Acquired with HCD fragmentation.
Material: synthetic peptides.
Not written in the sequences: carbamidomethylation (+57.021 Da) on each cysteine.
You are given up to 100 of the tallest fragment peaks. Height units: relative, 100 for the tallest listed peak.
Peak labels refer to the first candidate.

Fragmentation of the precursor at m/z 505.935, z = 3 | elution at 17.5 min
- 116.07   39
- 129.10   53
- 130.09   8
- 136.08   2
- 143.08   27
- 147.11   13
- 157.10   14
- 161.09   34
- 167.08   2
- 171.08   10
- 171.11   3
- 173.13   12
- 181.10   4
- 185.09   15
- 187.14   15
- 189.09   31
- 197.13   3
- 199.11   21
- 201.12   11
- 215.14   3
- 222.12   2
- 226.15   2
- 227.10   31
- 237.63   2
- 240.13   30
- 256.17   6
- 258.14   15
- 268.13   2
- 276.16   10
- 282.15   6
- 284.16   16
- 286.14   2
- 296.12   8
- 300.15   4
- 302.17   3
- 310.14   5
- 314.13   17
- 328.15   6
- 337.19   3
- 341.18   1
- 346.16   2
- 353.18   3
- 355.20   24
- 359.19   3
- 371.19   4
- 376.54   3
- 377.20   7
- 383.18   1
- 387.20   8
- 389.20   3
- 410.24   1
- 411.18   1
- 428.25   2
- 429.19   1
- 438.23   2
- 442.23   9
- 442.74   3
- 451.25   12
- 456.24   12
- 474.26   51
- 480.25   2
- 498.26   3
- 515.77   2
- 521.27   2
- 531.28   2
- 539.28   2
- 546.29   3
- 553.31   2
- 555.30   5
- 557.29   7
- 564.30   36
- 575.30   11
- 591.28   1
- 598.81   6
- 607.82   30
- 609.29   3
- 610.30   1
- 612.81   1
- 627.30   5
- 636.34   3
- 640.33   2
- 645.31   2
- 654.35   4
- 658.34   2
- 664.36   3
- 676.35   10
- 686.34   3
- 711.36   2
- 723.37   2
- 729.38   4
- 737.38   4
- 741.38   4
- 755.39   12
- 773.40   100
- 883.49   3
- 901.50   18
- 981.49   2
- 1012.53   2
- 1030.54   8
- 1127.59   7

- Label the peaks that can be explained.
  y1 at 147.11; y2 at 276.16; y3 at 377.20; y4 at 474.26; y4 2+ at 237.63; y5 at 575.30; y6 at 676.35; y7 at 773.40; y7 2+ at 387.20; y8 at 901.50; y8 2+ at 451.25; y9 at 1030.54; y9 2+ at 515.77; y10 at 1127.59; y10 2+ at 564.30; y11 2+ at 607.82; y12 2+ at 664.36; b2 at 189.09; b3 at 302.17; b4 at 389.20; y1-H2O at 129.10; y1-NH3 at 130.09; y2-H2O at 258.14; y3-H2O at 359.19; y4-H2O at 456.24; y5-H2O at 557.29; y6-H2O at 658.34; y7-H2O at 755.39; y8-H2O at 883.49; y8-NH3 2+ at 442.74; y9-H2O at 1012.53; y10-H2O 2+ at 555.30; y11-H2O 2+ at 598.81; b2-H2O at 171.08; b3-H2O at 284.16; b4-H2O at 371.19; a2 at 161.09; internal-SP-CO at 157.10; internal-SP-H2O at 167.08; internal-PT-CO at 171.11; internal-IS-CO at 173.13; internal-PT-H2O at 181.10; internal-SP at 185.09; internal-TI-CO at 187.14; internal-TI-H2O at 197.13; internal-PT at 199.11; internal-IS at 201.12; internal-TI at 215.14; internal-KP at 226.15; internal-PE at 227.10; internal-PTT-H2O at 282.15; internal-SPE-H2O at 296.12; internal-PTT at 300.15; internal-PTE-H2O at 310.14; internal-SPE at 314.13; internal-PTE at 328.15; internal-PEK-H2O at 337.19; internal-PEK at 355.20; internal-KPTT at 428.25; internal-SPEK at 442.23; internal-PTTPT at 498.26; internal-PTTPTE at 627.30; internal-PEKPTT at 654.35

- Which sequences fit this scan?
  STISPEKPTTPTEK
Estimated probability: 0.99